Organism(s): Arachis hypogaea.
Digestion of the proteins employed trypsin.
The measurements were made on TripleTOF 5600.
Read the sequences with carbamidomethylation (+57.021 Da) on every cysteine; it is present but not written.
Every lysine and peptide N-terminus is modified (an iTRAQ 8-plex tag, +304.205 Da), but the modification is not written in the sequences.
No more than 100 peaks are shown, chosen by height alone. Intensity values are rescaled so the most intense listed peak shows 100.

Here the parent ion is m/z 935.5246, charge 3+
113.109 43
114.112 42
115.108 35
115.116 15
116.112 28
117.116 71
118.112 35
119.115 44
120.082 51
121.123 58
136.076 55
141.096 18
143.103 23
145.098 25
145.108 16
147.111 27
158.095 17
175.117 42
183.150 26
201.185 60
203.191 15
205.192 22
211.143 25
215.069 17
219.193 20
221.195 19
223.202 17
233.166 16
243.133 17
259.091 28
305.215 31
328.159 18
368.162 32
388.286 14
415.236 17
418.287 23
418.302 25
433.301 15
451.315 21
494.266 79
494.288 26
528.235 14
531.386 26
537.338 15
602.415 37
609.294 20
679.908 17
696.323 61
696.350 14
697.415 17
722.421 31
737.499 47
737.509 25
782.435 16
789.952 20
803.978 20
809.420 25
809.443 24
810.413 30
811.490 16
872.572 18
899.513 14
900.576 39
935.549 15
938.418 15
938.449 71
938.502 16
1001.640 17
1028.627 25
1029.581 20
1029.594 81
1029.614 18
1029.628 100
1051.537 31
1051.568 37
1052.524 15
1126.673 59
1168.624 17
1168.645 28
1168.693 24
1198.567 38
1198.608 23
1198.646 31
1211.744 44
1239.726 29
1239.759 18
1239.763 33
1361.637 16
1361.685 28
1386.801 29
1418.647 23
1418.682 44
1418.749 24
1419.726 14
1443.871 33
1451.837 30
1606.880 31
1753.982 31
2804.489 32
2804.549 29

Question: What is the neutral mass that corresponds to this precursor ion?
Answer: 2803.552 Da, i.e. (m/z − 1.00728) × 3.

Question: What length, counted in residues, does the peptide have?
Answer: 18 amino acid residues.

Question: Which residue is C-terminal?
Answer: R (arginine).

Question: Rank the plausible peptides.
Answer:
  KYEPLFGYFIELSDTAFR (prob. 99%)

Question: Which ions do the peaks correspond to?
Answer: 494.266 -> y4, 117.116 -> reporter ion, 938.449 -> y8, 696.323 -> y6, 1126.673 -> b4, 136.076 -> Y immonium, 119.115 -> reporter ion, 1418.682 -> y12, 113.109 -> reporter ion, 114.112 -> reporter ion, 175.117 -> y1, 900.576 -> b2, 115.108 -> reporter ion, 118.112 -> reporter ion, 1443.871 -> b7, 368.162 -> internal FGY, 2804.489 -> precursor, 1753.982 -> b9, 1051.537 -> y9, 722.421 -> b7²⁺, 1606.880 -> b8, 1386.801 -> b6, 116.112 -> reporter ion, 1361.685 -> y11, 737.509 -> b1, 809.420 -> y7, 1198.608 -> y10, 609.294 -> y5, 1029.614 -> b3, 872.572 -> a2, 1239.759 -> b5, 158.095 -> y1-NH3, 1001.640 -> a3, 115.116 -> reporter ion

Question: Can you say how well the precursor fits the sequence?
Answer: Error +16.9 ppm vs. calculated m/z 935.5088.